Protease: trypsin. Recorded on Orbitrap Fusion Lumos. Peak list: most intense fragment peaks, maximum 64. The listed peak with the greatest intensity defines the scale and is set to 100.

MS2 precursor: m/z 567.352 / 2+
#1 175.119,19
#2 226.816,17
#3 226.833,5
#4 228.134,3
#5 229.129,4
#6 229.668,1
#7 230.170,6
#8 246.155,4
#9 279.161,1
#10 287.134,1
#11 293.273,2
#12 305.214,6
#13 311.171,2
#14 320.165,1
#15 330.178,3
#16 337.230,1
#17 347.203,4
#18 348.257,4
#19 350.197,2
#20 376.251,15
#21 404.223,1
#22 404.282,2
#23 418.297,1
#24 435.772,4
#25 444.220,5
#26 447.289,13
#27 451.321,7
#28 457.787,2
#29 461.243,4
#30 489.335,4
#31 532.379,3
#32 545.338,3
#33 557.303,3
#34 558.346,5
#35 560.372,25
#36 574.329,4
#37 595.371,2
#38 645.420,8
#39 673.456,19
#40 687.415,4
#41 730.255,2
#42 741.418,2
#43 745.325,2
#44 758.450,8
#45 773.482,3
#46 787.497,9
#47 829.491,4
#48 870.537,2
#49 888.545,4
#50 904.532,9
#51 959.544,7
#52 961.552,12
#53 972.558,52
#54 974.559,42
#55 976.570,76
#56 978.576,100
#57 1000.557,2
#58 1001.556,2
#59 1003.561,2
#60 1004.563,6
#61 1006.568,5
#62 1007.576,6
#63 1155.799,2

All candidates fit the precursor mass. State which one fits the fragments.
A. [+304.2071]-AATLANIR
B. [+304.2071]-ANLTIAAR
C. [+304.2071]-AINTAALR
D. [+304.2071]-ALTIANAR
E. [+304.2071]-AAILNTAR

Choose E, [+304.2071]-AAILNTAR. In terms of matched b and y ions, the counts are 5 for A, 5 for B, 4 for C, 6 for D and 13 for E.

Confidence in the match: 0.99
Annotated peaks: y1 = 175.119, y2-NH3 = 229.129, y2 = 246.155, internal NTA = 287.134, intact tag = 305.214, y3-NH3 = 330.178, y3 = 347.203, a1 = 348.257, b1 = 376.251, y4-NH3 = 444.220, b2 = 447.289, y4 = 461.243, a3 = 532.379, y5-NH3 = 557.303, precursor-H2O 2+ = 558.346, b3 = 560.372, y5 = 574.329, b4 = 673.456, y6 = 687.415, y7-NH3 = 741.418, y7 = 758.450, b5 = 787.497, b6-H2O = 870.537, b6 = 888.545